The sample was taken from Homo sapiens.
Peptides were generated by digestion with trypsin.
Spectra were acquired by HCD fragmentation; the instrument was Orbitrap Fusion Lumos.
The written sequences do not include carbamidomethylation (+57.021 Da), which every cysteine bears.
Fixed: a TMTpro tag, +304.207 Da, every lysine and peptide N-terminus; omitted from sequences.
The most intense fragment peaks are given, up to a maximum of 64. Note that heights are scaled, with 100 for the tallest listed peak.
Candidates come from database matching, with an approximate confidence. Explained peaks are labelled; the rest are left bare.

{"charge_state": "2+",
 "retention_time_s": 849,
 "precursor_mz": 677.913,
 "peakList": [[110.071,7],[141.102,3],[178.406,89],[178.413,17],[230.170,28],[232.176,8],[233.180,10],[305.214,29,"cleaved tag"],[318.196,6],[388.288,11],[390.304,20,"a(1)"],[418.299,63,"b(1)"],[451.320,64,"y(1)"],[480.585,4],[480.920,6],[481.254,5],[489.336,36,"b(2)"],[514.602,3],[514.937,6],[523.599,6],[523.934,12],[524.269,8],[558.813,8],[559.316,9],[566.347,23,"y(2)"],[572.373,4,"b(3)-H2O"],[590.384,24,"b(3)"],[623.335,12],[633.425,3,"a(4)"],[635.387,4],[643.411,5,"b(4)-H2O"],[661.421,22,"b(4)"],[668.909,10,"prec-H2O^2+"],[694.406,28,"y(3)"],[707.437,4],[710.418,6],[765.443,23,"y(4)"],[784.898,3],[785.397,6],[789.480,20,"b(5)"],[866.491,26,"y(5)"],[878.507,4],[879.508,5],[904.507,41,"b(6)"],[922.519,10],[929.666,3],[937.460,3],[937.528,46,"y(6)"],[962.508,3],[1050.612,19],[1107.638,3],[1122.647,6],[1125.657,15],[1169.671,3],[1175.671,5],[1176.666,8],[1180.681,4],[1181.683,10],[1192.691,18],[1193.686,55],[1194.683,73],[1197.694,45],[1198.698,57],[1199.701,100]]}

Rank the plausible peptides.
- LATAQDK | near certain

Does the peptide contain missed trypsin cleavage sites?
There are none.